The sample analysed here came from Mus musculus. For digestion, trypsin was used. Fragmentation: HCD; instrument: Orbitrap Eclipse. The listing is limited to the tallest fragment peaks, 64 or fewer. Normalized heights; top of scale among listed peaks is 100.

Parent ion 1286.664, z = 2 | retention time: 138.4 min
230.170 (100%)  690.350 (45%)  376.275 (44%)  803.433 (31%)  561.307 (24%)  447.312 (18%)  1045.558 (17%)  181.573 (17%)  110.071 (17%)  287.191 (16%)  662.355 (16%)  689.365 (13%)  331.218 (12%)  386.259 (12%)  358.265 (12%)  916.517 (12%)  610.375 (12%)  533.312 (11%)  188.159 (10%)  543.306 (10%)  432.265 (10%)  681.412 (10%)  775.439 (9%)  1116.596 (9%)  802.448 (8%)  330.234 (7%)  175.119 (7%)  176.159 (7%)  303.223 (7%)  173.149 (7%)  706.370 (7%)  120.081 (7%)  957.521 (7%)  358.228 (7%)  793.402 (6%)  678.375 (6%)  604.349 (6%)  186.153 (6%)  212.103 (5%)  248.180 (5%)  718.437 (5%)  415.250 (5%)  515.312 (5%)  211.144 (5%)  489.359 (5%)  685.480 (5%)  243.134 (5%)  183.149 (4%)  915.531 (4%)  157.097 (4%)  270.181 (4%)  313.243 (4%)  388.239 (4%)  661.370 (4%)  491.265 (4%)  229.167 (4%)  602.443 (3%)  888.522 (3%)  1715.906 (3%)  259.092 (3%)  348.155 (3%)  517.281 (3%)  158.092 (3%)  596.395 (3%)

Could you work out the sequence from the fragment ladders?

Charge 2+ and m/z 1286.664 put the neutral mass of the precursor at 2571.313 Da.

Reading the y ions from the C-terminus, with water plus a proton (19.018) as the start:
y1 376.275: +357.257 = K(+229.16)
y2 447.312: +71.037 = A
y3 610.375: +163.063 = Y
y4 681.412: +71.037 = A
y6 957.521: +276.109 = a gap, perhaps E + F
Difference between MH+ and the last y ion: 1614.80 = a gap (residues unknown)

b-ion ladder, read starting at the N-terminus, from a single proton (1.007):
b1 331.218: +330.211 = T with the terminal +229.16
b2 432.265: +101.047 = T
b3 561.307: +129.042 = E
b4 690.350: +129.043 = perhaps E
b5 803.433: +113.083 = L/I
b6 916.517: +113.084 = L/I
b7 1045.558: +129.041 = E
b8 1116.596: +71.038 = A

Across the two ladders, b 1116.596 to the complement of y 957.521: 499.21 = a gap (residues unknown)

Reading, N- to C-terminus: (+229.16)-TTE<129.043>LLEA<499.21><276.109>AYAK(+229.16) (unresolved stretches are given as masses). Read L as L or I.

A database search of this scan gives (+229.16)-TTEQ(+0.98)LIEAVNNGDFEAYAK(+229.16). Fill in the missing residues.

129.043 Da is Q(+0.98), whose residues add up to 129.043.
499.21 Da is VNNGD, whose residues add up to 499.203.
276.109 Da is FE, whose residues add up to 276.111.
Total: 2571.311 Da calculated, 2571.313 Da from the precursor.

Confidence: very high
Fragment assignments:
* 120.081 = F immonium
* 230.170 = whole tag
* 243.134 = int Q(+0.98)L
* 259.092 = int EQ(+0.98)
* 303.223 = a1
* 331.218 = b1
* 348.155 = int FEA
* 358.265 = y1-H2O
* 376.275 = y1
* 432.265 = b2
* 447.312 = y2
* 533.312 = a3
* 561.307 = b3
* 610.375 = y3
* 662.355 = a4
* 681.412 = y4
* 690.350 = b4
* 775.439 = a5
* 803.433 = b5
* 888.522 = a6
* 916.517 = b6
* 957.521 = y6
* 1045.558 = b7
* 1116.596 = b8